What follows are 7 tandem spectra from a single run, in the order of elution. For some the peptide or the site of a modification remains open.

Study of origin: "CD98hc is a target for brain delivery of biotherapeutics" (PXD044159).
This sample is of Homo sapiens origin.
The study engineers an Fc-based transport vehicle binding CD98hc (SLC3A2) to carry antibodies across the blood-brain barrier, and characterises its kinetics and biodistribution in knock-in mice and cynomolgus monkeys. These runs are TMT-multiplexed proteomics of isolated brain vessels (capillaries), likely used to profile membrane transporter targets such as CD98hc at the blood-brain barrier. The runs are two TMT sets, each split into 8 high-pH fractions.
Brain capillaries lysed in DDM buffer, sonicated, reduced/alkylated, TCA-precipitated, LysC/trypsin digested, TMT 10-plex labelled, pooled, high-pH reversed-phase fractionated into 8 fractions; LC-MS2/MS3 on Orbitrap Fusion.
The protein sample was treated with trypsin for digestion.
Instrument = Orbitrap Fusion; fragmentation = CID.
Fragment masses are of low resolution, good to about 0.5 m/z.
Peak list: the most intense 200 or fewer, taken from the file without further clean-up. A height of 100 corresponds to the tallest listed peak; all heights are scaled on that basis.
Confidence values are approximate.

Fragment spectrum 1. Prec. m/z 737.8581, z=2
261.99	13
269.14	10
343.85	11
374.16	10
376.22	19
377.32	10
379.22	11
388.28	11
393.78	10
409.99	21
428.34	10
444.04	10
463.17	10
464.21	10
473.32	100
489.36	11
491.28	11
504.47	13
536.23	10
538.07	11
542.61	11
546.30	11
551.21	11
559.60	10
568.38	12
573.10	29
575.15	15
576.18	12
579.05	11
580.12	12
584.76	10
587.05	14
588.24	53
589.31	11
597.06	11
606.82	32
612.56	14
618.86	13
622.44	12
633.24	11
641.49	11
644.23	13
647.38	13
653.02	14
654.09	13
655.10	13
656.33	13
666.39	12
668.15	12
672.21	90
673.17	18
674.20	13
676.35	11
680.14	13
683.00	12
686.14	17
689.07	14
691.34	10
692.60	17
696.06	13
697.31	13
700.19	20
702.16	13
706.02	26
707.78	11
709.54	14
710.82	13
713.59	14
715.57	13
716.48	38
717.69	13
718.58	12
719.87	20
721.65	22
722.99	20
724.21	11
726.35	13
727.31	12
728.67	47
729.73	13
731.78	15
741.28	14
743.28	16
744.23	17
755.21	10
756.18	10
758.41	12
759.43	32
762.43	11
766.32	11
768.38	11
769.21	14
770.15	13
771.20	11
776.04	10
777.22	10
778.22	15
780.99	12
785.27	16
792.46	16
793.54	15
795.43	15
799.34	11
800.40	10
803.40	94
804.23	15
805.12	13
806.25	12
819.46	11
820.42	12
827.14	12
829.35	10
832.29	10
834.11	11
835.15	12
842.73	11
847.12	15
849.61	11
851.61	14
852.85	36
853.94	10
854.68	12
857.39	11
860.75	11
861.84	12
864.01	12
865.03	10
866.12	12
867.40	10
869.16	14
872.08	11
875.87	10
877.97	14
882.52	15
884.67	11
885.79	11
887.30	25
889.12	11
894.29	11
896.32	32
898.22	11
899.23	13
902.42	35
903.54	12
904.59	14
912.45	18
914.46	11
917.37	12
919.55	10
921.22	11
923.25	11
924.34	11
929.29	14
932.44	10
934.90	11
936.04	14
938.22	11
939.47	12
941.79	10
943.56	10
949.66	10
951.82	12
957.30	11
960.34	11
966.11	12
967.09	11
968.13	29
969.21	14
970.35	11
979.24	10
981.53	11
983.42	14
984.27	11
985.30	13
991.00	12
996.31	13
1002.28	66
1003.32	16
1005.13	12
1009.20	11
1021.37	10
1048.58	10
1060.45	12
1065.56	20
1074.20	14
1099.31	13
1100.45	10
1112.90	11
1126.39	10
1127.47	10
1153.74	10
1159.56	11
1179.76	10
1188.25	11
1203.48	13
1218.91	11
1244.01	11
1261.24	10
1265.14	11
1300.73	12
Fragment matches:
* 376.22 = y1 +K[TMT6plex]
* 473.32 = y2 +P
* 588.24 = y3 +D
* 716.48 = y4 +Q
* 803.40 = y5 +S
* 902.42 = y6 +V
* 1065.56 = y7 +Y
* 606.82 = y8^2 +M[Oxidation]
* 409.99 = b3 +DFM[Oxidation]
* 573.10 = b4 +Y
* 672.21 = b5 +V
* 759.43 = b6 +S
* 887.30 = b7 +Q
* 1002.28 = b8 +D
* 1099.31 = b9 +P
* 741.28 = b6-H2O
* 985.30 = b8-NH3
* 728.67 = precursor-H2O^2
* 589.31 = y3 M+1
* 673.17 = b5 M+1
* 804.23 = y5 M+1
* 903.54 = y6 M+1
* 1003.32 = b8 M+1
* 1100.45 = b9 M+1
Candidate: DFM[Oxidation]YVSQDPK[TMT6plex], very strong
PTMs: oxidation on M3 and a TMT 6/10/11-plex tag on K10 | Bond coverage: 8 of 9 | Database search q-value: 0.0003 | Precursor neutral mass: 1473.702 Da

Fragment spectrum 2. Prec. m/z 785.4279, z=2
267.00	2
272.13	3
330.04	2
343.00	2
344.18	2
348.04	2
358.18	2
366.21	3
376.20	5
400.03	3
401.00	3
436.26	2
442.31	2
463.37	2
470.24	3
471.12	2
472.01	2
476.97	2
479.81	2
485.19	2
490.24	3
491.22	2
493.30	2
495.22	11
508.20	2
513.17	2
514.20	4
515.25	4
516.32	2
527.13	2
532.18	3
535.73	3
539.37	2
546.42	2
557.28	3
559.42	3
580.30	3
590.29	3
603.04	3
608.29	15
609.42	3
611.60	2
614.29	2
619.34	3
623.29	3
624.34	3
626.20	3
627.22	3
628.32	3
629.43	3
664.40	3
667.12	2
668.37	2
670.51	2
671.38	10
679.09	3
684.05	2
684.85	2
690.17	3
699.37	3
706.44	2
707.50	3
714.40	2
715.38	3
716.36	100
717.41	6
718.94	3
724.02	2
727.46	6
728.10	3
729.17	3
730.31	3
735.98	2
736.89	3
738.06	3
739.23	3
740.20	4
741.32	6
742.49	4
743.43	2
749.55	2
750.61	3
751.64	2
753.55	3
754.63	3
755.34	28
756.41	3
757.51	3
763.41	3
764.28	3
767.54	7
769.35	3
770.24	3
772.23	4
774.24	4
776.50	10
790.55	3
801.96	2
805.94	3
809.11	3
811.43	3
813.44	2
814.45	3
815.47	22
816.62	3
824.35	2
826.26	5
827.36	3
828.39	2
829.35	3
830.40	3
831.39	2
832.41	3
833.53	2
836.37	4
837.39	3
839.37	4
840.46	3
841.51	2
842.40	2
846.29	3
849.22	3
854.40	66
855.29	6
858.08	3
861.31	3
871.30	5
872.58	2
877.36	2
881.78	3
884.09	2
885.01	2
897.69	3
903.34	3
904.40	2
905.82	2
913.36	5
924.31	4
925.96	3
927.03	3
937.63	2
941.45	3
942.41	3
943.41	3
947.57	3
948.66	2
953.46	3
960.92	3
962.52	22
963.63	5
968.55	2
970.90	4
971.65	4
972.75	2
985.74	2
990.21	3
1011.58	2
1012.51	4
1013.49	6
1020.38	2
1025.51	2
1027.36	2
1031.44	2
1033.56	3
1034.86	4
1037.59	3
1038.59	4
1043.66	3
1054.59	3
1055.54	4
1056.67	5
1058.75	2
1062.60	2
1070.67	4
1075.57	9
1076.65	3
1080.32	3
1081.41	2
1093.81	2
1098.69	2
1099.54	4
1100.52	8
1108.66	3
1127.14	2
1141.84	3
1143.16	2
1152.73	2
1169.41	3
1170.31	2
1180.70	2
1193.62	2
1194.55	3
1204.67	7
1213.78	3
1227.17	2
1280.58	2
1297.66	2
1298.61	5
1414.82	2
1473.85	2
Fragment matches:
* 376.20 = y1 +K[TMT6plex]
* 490.24 = y2 +N
* 619.34 = y3 +E
* 716.36 = y4 +P
* 815.47 = y5 +V
* 962.52 = y6 +F
* 1075.57 = y7 +L
* 1204.67 = y8 +E
* 671.38 = y9^2 +H
* 366.21 = b3 +DIH
* 495.22 = b4 +E
* 608.29 = b5 +L
* 755.34 = b6 +F
* 854.40 = b7 +V
* 1194.55 = b10 +PEN
* 590.29 = b5-H2O
* 836.37 = b7-H2O
* 776.50 = precursor-H2O^2
* 609.42 = b5 M+1
* 717.41 = y4 M+1
* 756.41 = b6 M+1
* 816.62 = y5 M+1
* 855.29 = b7 M+1
* 963.63 = y6 M+1
* 1076.65 = y7 M+1
Candidate: DIHELFVPENK[TMT6plex], very strong
PTMs: a TMT 6/10/11-plex tag on K11 | Bond coverage: 9 of 10 | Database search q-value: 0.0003 | Precursor neutral mass: 1568.841 Da

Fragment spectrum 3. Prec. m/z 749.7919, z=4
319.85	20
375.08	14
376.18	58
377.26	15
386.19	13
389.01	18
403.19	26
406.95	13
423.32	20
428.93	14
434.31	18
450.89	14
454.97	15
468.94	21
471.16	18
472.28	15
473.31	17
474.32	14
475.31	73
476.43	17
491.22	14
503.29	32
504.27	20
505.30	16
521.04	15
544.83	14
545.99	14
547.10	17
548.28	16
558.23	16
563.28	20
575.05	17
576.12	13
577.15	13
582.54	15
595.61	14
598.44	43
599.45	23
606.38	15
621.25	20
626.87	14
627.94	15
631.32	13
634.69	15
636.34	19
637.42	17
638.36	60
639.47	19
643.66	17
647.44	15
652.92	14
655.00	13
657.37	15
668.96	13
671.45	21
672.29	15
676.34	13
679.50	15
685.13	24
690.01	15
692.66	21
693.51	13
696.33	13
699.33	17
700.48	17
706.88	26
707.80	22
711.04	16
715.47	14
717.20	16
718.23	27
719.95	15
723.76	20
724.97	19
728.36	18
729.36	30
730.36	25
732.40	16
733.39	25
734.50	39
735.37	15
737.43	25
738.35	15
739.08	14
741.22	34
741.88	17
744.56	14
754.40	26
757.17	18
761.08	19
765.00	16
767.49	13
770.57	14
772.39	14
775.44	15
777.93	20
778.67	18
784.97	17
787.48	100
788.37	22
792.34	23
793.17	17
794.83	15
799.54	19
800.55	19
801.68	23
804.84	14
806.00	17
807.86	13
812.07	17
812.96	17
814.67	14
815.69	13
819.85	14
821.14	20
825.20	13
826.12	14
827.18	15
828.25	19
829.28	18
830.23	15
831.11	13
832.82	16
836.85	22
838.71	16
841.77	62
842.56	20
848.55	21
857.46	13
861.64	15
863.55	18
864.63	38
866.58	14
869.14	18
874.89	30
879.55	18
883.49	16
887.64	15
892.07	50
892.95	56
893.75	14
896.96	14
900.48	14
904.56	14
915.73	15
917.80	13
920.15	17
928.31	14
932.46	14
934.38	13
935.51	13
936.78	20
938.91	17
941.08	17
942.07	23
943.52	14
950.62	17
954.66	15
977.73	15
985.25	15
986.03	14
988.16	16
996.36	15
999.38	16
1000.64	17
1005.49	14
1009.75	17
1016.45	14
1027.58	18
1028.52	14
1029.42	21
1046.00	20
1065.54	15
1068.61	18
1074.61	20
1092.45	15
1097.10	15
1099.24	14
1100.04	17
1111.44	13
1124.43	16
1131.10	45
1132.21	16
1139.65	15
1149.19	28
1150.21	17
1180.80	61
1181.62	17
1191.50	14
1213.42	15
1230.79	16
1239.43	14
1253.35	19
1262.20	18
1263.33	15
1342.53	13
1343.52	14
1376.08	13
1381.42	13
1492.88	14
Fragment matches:
* 403.19 = y3 +PMR
* 563.28 = y4 +C[Carbamidomethyl]
* 1239.43 = y9
* 699.33 = y11^2 +GT
* 792.34 = y12^2 +W
* 863.55 = y14^2 +AA
* 892.07 = y15^2 +G
* 1213.42 = b8
* 943.52 = b15^2
Candidate: [TMT6plex]-MDAC[Carbamidomethyl]C[Carbamidomethyl]C[Carbamidomethyl]SVGAAWGTEEC[Carbamidomethyl]EEC[Carbamidomethyl]PMR via the M+1 peak, moderate
Precursor neutral mass: 2995.138 Da (M+1 peak)

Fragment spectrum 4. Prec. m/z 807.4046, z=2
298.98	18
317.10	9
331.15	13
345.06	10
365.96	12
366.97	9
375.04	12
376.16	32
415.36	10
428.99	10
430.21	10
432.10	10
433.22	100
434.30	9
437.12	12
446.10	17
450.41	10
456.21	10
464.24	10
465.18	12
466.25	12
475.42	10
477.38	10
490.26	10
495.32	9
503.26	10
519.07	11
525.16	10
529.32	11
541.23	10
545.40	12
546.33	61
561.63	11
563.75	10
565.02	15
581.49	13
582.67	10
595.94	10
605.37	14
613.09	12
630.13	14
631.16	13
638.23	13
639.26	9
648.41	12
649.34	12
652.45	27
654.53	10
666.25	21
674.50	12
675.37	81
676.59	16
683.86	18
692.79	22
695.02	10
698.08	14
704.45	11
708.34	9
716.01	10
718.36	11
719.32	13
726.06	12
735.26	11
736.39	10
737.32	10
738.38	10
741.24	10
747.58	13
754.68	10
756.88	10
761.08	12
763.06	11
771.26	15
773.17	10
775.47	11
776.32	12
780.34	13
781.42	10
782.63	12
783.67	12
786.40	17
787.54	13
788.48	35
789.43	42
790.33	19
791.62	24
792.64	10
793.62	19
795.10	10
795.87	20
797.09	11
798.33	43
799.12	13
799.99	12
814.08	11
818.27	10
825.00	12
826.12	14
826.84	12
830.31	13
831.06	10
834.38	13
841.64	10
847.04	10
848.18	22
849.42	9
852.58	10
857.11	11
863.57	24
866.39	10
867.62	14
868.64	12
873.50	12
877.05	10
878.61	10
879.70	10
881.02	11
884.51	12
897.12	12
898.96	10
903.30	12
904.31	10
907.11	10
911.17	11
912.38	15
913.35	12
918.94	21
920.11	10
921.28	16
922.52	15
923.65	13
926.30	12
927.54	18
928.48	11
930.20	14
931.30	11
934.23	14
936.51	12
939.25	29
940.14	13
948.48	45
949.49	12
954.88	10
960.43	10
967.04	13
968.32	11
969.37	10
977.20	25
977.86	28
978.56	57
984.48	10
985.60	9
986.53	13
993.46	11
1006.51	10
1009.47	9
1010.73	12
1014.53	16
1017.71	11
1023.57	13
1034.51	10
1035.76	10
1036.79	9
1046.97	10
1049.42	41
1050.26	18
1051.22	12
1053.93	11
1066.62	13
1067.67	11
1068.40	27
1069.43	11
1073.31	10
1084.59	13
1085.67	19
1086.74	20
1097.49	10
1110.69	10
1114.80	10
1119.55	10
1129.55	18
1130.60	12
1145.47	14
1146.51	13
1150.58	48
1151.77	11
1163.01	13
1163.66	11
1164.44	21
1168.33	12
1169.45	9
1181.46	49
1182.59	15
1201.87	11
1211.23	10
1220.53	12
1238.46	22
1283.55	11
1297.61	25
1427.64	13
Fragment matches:
* 376.16 = y1 +K[TMT6plex]
* 433.22 = y2 +G
* 546.33 = y3 +L
* 675.37 = y4 +E
* 788.48 = y5 +I
* 948.48 = y6 +C[Carbamidomethyl]
* 1049.42 = y7 +T
* 1150.58 = y8 +T
* 1297.61 = y9 +F
* 317.10 = b3 +NDS
* 666.25 = b6 +FTT
* 939.25 = b8 +C[Carbamidomethyl]I
* 1068.40 = b9 +E
* 1181.46 = b10 +L
* 1238.46 = b11 +G
* 446.10 = b4-H2O
* 921.28 = b8-H2O
* 1164.44 = b10-NH3
* 798.33 = precursor-H2O^2
* 434.30 = y2 M+1
* 940.14 = b8 M+1
* 949.49 = y6 M+1
* 1050.26 = y7 M+1
* 1069.43 = b9 M+1
* 1151.77 = y8 M+1
* 1182.59 = b10 M+1
Candidate: NDSFTTC[Carbamidomethyl]IELGK[TMT6plex], very strong
PTMs: carbamidomethylation on C7 and a TMT 6/10/11-plex tag on K12 | Bond coverage: 9 of 11 | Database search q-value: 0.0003 | Precursor neutral mass: 1612.795 Da

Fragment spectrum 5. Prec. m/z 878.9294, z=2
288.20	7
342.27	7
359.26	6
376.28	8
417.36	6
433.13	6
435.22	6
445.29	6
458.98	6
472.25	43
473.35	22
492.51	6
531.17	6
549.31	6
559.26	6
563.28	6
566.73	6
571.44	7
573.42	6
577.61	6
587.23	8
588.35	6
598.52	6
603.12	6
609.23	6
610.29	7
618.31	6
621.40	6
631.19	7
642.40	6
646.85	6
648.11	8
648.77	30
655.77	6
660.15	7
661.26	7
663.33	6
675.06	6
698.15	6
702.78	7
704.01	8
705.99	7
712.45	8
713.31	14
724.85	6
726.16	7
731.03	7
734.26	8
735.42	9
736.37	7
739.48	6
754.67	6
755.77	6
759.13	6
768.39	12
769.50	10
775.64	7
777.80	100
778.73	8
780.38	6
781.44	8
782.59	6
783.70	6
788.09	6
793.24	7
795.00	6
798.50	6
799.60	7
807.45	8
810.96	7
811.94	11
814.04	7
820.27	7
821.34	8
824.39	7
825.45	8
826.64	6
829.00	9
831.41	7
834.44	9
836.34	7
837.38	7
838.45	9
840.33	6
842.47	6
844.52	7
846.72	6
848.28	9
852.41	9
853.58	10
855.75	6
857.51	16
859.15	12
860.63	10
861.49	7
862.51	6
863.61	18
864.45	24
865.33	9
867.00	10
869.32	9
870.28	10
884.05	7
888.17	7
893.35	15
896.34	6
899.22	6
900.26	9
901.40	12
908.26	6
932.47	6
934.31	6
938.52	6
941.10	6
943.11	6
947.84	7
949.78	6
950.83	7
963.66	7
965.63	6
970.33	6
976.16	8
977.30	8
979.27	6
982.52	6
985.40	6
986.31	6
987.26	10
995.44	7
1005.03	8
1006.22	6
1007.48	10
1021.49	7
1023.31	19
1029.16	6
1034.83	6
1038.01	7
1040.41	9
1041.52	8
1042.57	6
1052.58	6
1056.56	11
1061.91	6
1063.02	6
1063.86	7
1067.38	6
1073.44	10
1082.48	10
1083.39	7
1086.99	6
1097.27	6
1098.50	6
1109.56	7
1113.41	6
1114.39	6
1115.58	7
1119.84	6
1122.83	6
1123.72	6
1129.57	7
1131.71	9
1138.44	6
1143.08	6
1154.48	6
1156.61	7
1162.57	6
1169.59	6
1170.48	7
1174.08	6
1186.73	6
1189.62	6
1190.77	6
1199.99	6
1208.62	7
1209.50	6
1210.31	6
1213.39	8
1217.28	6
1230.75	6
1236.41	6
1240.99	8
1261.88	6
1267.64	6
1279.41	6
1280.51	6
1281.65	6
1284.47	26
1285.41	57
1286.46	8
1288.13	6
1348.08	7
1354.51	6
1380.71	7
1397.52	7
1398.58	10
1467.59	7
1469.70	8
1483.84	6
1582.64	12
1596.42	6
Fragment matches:
* 376.28 = y1 +K[TMT6plex]
* 807.45 = y5
* 1007.48 = y7 +SL
* 1284.47 = y9 +NY
* 587.23 = b5
* 837.38 = b7 +YS
* 820.27 = b7-NH3
* 559.26 = a5
Candidate: C[Carbamidomethyl]IQANYSLMENGK[TMT6plex], very weak
Precursor neutral mass: 1755.844 Da

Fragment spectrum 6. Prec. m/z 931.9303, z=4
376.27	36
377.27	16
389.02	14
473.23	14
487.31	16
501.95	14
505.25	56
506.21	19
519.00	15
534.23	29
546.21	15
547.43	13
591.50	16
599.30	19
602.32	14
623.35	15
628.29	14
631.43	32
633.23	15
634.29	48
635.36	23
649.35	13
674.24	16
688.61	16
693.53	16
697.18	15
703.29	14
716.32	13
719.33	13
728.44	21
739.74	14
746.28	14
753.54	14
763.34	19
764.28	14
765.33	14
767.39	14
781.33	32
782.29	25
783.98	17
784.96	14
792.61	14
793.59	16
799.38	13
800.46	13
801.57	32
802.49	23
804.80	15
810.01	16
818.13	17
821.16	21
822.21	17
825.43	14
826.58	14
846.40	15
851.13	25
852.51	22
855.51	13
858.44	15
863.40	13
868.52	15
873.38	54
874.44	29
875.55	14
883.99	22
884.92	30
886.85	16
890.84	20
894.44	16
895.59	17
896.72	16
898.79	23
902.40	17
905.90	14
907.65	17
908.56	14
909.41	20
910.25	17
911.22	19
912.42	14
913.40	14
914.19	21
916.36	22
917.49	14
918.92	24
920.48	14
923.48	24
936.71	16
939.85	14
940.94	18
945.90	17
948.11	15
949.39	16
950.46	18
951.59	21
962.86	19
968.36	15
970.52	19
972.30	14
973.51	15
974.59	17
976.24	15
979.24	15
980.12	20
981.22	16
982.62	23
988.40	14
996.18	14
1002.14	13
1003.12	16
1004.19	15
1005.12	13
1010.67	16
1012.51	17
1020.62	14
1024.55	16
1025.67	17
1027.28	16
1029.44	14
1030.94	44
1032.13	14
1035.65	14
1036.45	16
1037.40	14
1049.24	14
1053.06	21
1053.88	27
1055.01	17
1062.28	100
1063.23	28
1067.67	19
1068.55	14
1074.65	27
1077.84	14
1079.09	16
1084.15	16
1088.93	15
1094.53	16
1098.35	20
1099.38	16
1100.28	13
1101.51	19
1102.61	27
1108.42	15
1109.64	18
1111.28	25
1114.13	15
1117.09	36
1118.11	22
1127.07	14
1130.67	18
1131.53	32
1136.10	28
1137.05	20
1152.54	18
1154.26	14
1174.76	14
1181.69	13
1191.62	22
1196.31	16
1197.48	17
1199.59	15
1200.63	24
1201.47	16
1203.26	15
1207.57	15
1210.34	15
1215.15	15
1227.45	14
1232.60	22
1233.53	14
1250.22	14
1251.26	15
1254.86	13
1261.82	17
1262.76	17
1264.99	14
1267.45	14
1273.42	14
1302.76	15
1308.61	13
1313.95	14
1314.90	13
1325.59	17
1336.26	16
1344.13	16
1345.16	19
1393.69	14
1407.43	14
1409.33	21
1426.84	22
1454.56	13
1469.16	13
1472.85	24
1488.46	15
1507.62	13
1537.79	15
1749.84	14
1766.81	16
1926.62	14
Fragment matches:
* 376.27 = y1 +K[TMT6plex]
* 505.25 = y2 +E
* 634.29 = y3 +E
* 781.33 = y4 +F
* 909.41 = y5 +Q
* 1197.48 = y7 +C[Carbamidomethyl]Q
* 1325.59 = y8 +Q
* 1454.56 = y9 +E
* 801.57 = y10^2 +F
* 873.38 = b6
* 631.43 = b9^2 +PQY
* 1766.81 = b13
* 883.99 = b13^2
* 1012.51 = b15^2 +EQ
* 1062.28 = b16^2 +V
* 1344.13 = b20^2
* 763.34 = y4-H2O
* 970.52 = b7 or y13-H2O^2
* 506.21 = y2 M+1
* 635.36 = y3 M+1
* 874.44 = b6 M+1
Candidate: [TMT6plex]-ELDQGTPQYMENMEQVFEQC[Carbamidomethyl]QQFEEK[TMT6plex] via the M+1 peak, moderate
Precursor neutral mass: 3723.692 Da (M+1 peak)

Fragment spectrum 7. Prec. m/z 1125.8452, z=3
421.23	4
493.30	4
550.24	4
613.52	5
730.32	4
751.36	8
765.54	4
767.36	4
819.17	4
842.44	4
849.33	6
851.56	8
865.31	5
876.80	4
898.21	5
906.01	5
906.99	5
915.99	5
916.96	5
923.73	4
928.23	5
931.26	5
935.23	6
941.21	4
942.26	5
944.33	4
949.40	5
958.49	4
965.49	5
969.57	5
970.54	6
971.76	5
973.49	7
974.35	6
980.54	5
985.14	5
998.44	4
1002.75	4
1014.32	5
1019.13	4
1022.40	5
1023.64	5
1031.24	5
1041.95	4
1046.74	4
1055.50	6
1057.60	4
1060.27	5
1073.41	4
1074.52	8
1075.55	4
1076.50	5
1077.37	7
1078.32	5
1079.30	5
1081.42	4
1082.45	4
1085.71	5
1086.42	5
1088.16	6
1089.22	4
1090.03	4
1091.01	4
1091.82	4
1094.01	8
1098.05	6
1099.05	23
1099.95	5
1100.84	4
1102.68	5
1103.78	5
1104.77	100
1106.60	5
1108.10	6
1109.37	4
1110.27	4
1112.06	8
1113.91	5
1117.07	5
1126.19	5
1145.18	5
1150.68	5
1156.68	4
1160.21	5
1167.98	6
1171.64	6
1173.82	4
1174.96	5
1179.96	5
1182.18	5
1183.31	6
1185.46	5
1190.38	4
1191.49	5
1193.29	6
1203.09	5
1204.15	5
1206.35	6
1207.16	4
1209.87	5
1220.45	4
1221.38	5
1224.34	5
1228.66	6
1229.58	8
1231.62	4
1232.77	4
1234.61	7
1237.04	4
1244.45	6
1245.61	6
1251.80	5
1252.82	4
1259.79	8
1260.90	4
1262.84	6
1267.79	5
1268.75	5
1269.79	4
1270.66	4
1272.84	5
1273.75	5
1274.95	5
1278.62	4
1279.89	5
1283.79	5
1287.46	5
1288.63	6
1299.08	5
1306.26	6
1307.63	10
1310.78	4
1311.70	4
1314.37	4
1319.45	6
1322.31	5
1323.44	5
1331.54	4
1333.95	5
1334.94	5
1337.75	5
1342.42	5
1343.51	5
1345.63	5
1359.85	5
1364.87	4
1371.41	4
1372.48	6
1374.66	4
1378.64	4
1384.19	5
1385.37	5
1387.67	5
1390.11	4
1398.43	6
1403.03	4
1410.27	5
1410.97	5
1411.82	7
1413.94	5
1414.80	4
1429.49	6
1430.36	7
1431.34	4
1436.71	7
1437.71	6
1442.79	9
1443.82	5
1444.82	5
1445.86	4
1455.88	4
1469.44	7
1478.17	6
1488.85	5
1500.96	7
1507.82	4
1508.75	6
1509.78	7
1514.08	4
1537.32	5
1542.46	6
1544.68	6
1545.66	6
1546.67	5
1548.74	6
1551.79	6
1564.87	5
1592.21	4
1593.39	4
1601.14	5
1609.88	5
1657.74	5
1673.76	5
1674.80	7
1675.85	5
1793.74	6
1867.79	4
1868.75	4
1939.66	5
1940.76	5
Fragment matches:
* 1171.64 = y9
* 1228.66 = y10 +G
* 1674.80 = y14
* 1337.75 = b9
* 1436.71 = b10 +V
* 1507.82 = b11 +A
* 1564.87 = b12 +G
* 851.56 = b13^2 +H
* 1074.52 = b17^2
* 1442.79 = b23^2
* 1437.71 = b10 M+1
* 1675.85 = y14 M+1
Candidate: [TMT6plex]-MTEEEVEM[Oxidation]LVAGHEDSN[Deamidated]GC[Carbamidomethyl]INYEAFVR, weak / [TMT6plex]-M[Oxidation]TEEEVEMLVAGHEDSN[Deamidated]GC[Carbamidomethyl]INYEAFVR, very weak
Precursor neutral mass: 3374.514 Da